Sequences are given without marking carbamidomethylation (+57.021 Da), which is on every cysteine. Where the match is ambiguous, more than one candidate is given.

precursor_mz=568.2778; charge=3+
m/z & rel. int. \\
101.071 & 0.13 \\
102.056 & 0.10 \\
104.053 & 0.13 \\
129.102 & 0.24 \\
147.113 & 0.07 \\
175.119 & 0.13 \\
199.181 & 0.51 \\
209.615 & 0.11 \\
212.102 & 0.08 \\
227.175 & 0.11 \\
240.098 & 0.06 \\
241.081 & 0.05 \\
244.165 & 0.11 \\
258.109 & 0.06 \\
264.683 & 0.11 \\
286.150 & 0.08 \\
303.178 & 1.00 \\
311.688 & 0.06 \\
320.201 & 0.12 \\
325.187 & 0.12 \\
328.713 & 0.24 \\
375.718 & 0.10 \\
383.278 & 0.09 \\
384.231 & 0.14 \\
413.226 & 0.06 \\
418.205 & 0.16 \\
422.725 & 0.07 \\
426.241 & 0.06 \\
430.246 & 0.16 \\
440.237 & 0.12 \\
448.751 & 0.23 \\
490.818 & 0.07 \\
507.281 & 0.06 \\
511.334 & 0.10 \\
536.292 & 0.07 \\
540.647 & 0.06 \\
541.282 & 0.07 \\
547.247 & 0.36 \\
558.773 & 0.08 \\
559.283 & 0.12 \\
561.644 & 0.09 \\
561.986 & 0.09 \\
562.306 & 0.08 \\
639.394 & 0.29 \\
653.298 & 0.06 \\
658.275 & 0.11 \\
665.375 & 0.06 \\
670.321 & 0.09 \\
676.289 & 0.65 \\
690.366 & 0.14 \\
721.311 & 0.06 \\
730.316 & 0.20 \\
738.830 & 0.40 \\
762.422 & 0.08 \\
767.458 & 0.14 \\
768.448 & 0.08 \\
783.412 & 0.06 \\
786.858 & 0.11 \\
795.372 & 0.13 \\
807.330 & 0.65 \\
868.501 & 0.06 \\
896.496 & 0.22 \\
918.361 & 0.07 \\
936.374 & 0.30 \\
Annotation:
101.07 → imm Q
102.06 → imm E
104.05 → imm M
175.12 → y1
199.18 → a2
227.18 → b2
240.10 → internal QE-H2O
258.11 → internal QE
286.15 → y2-NH3
303.18 → y2
311.69 → b5-NH3^2
320.20 → b5^2
375.72 → b6-NH3^2
383.28 → b3
384.23 → b6^2
413.23 → internal RQQ
418.21 → y3
440.24 → b7-NH3^2
448.75 → b7^2
511.33 → b4
541.28 → internal RQQQ
547.25 → y4
639.39 → b5
658.28 → y5-H2O
676.29 → y5
730.32 → y11-NH3^2
738.83 → y11^2
767.46 → b6
786.86 → y12-NH3^2
795.37 → y12^2
807.33 → y6
868.50 → a7
896.50 → b7
918.36 → y7-H2O
936.37 → y7
Assignment: LIRQQQEMEEDQR
Confidence: 99%
Calculated monoisotopic mass: 1701.8104 Da; Precursor mass error: +0.7 ppm; Backbone bonds with an ion: 12 of 12

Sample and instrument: Sample: Homo sapiens. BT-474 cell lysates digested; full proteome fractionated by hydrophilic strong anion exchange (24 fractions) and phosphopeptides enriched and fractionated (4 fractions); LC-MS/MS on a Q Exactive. The sample was digested using trypsin. Fragmentation technique: HCD.